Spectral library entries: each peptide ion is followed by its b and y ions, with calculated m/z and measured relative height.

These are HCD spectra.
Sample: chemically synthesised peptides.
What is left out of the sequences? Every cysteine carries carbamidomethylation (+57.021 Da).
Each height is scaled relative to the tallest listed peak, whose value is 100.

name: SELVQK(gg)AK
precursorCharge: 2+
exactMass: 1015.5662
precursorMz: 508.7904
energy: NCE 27
Peak m/z|Int. [%]|ion
147.11|12|y(1)
217.08|100|b(2)
218.15|10|y(2)
294.68|2|y(4) 2+
330.17|67|b(3)
344.21|4|y(5) 2+
400.75|29|y(6) 2+
429.23|13|b(4)
460.29|32|y(3)
465.27|3|y(7) 2+
557.29|4|b(5)
588.35|95|y(4)
687.41|99|y(5)
799.43|4|b(6)
800.50|94|y(6)
870.47|5|b(7)

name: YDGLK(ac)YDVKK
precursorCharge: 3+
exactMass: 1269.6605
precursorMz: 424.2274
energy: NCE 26
Peak m/z|Int. [%]|ion
147.11|39|y(1)
187.64|9|y(3) 2+
275.21|20|y(2)
279.10|27|b(2)
326.69|7|y(5) 2+
336.12|11|b(3)
374.28|23|y(3)
411.74|48|y(6) 2+
449.20|13|b(4)
468.28|24|y(7) 2+
489.30|22|y(4)
496.79|86|y(8) 2+
554.31|100|y(9) 2+
619.31|9|b(5)
652.37|71|y(5)
822.47|56|y(6)

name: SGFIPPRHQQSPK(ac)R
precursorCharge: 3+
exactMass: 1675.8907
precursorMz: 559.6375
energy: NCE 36
Peak m/z|Int. [%]|ion
175.12|6|y(1)
292.13|14|b(3)
442.28|2|y(3)
529.31|1|y(4)
539.80|4|y(8) 2+
588.32|18|y(9) 2+
636.85|100|y(10) 2+
657.37|1|y(5)
693.39|11|y(11) 2+
766.93|3|y(12) 2+
922.49|4|y(7)